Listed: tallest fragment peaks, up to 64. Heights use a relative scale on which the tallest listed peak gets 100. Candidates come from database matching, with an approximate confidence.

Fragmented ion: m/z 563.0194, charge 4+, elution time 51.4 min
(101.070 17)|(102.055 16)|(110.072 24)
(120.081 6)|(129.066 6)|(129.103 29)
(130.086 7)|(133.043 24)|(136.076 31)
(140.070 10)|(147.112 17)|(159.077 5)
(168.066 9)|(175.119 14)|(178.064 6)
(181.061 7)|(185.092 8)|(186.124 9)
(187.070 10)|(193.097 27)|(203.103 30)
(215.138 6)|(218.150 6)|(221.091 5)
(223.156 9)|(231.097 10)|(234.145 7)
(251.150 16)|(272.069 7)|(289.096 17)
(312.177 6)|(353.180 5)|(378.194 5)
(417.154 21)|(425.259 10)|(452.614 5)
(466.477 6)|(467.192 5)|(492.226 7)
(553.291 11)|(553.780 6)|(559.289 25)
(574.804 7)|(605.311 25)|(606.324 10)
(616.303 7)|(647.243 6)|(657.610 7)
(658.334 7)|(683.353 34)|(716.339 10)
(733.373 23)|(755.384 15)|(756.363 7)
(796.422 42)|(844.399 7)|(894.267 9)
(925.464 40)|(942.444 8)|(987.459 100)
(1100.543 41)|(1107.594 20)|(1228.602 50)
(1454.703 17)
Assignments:
* 987.459 = b8
* 1228.602 = b10
* 1100.543 = b9
* 129.103 = y1-H2O
* 605.311 = y5
* 133.043 = imm C(cam)
* 110.072 = imm H
* 733.373 = y6
* 417.154 = QC[Carbamidomethyl]Q internal
* 101.070 = imm Q
* 147.112 = y1
* 102.055 = imm E
* 251.150 = b2
* 716.339 = y6-NH3
* 606.324 = b5
* 223.156 = a2
* 492.226 = y4
* 234.145 = y2
* 130.086 = y1-NH3
* 844.399 = y7-NH3
Suggested sequence: HLQQVHEDLQC[Carbamidomethyl]QQLEESK
Match probability: 99%
Could also be: none found
Modifications: carbamidomethylation on C11 | Calculated monoisotopic mass: 2248.0542 Da | Error: -2.6 ppm | Intensity explained: 46% | Backbone bonds with an ion: 10 of 17 | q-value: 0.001 | Source protein: Uncharacterized protein, isoform B (Dmel\CG15824, Q9VPV1) | Protein positions: 602-619 | Species: Drosophila melanogaster

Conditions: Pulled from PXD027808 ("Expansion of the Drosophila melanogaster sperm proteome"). The analysed material came from Drosophila melanogaster. Recorded for this sample: strain: w1118; material: sperm from seminal vesicles; time: 7 days old; medium: cornmeal medium. Protease for the digest: trypsin. For these measurements the instrument was Q Exactive.